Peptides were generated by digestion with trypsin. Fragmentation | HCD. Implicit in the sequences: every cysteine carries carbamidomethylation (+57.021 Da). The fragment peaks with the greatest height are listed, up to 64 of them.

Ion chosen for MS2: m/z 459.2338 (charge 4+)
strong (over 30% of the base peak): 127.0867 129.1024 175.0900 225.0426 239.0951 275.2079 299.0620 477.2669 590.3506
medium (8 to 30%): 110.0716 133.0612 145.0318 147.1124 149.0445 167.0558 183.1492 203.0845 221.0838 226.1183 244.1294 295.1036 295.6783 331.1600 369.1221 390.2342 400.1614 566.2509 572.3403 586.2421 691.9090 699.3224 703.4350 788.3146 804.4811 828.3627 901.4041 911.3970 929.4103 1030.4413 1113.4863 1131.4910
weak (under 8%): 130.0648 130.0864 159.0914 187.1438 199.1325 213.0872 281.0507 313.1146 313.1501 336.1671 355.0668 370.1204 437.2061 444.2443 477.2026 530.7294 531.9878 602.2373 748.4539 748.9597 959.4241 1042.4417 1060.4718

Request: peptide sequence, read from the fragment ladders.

The precursor m/z of 459.2338 at charge 4+ translates to a neutral mass of 1832.906 Da.

y-ion ladder, read starting at the C-terminus, from H2O plus a proton (19.018):
y1 147.1124: +128.0946 = K
y2 275.2079: +128.0955 = K
y3 390.2342: +115.0263 = D
y4 477.2669: +87.0327 = S
y5 590.3506: +113.0837 = L/I
y6 703.4350: +113.0844 = L/I
y7 804.4811: +101.0461 = T
From the last y ion to the whole peptide (MH+): 1029.43 = a gap that this step does not resolve

Beginning at a proton (1.007), read the b ions from the N-terminus:
b2 203.0845: +202.0772 = perhaps A + M, or D + S, or T + T (order unknown)
b? 602.2373: +399.1528 = a gap that this step does not resolve
b? 788.3146: +186.0773 = W
b? 901.4041: +113.0895 = L/I
b? 1030.4413: +129.0372 = E
b? 1131.4910: +101.0497 = T

Sequence with mass gaps: [202.0772][399.1528]WLETLLSDKK. Read L as L or I.

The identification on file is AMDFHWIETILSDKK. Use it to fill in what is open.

AM weighs 202.078, for the gap of 202.0772.
DFH weighs 399.154, for the gap of 399.1528.
Total: 1832.913 Da calculated, 1832.906 Da from the precursor.

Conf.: 99%
Peak assignments: 110.07 imm. H, 129.10 y1-H2O, 130.09 y1-NH3, 147.11 y1, 159.09 imm. W, 175.09 a2, 203.08 b2, 244.13 int DK, 275.21 y2, 295.68 y5²⁺, 313.15 int SDK-H2O, 331.16 int SDK, 390.23 y3, 400.16 int DFH, 444.24 int LSDK, 477.27 y4, 566.25 b9²⁺, 572.34 y5-H2O, 586.24 int DFHW, 590.35 y5, 602.24 b5, 703.44 y6, 788.31 b6, 804.48 y7, 901.40 b7, 1030.44 b8, 1113.49 b9-H2O, 1131.49 b9